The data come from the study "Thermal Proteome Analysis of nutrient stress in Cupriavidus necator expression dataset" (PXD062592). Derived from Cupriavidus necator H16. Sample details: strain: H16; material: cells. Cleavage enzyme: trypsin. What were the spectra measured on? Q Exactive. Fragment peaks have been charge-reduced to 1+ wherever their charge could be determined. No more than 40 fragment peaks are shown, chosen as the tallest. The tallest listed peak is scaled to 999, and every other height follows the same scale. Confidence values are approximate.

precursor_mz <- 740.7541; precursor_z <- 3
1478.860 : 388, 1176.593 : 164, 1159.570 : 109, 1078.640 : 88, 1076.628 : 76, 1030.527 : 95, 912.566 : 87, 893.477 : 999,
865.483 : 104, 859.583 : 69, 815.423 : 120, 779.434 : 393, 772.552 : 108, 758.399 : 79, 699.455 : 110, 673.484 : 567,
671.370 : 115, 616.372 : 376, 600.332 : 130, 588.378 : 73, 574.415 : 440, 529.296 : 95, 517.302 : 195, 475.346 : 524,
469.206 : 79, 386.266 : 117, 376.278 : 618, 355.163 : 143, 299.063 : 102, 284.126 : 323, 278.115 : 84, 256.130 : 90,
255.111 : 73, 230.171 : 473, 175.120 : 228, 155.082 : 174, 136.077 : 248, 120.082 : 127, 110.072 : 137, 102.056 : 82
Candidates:
- (+229.16)-VGMVYNPGEANSVVVVK(+229.16)	99%
Mods: a TMT 6/10/11-plex tag on the N-terminus and a TMT 6/10/11-plex tag on K17
Molecular formula: C94[13C]8H168N22[15N]2O28S
Explained intensity: 76%
Cleavages seen: 12 of 16
Source protein: ABC transporter substrate-binding protein (H16_A1399, Q0KBT6)
Precursor neutral mass: 2219.240 Da
Specificity: one end was not made by the enzyme
Order not shown by the fragments: V1-G2, P7-E9, A10-N11
Ions assigned: 376.278 (y1), 475.346 (y2), 574.415 (y3), 673.484 (y4), 772.552 (y5), 859.583 (y6), 386.266 (b2), 517.302 (b3), 616.372 (b4), 779.434 (b5), 893.477 (b6), 1176.593 (b9), 1030.527 (b8-NH3), 1159.570 (b9-NH3), 588.378 (a4), 865.483 (a6), 155.082 (int. PG), 278.115 (int. YN), 284.126 (int. PGE), 355.163 (int. PGEA), 469.206 (int. PGEAN), 102.056 (immonium E), 136.077 (immonium Y), 230.171 (tag ion)